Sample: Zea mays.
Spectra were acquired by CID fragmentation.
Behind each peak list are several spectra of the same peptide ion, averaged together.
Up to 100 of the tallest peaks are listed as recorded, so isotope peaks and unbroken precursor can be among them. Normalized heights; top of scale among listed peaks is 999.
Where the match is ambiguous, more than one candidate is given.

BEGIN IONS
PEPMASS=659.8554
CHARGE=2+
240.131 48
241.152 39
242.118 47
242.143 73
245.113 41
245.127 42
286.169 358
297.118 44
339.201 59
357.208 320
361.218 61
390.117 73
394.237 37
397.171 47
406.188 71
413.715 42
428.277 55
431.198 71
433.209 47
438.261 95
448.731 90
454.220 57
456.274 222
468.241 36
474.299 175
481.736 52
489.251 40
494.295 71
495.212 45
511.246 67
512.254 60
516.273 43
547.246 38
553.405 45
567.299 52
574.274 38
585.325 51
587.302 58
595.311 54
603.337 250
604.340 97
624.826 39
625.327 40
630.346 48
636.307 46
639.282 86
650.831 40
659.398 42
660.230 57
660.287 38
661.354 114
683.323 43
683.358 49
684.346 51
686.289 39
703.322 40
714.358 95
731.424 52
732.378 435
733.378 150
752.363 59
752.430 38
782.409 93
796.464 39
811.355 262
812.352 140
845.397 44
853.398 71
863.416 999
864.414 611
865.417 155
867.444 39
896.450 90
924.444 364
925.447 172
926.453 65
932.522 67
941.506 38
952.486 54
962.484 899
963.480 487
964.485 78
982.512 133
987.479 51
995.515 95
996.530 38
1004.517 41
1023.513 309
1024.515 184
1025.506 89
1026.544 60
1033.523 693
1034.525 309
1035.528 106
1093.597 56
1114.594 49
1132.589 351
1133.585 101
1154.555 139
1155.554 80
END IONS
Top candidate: SVVAVMEELVSR
Reliability: 99%
Mods: none; Calculated monoisotopic mass: 1317.6962 Da
Labelled peaks:
y3 361.218
y4 474.299
y5 603.337
y6 732.378
y7 863.416
y8 962.484
y9 1033.523
y10 1132.589
b3 286.169
b4 357.208
b5 456.274
b8 845.397
y5-H2O 585.325
y6-H2O 714.358
y10-H2O 1114.594
b4-H2O 339.201
b5-H2O 438.261
a5 428.277
prec-H2O^2+ 650.831
y5 M+1 604.340
y6 M+1 733.378
y7 M+1 864.414
y7 M+2 865.417
y8 M+1 963.480
y8 M+2 964.485
y9 M+1 1034.525
y9 M+2 1035.528
y10 M+1 1133.585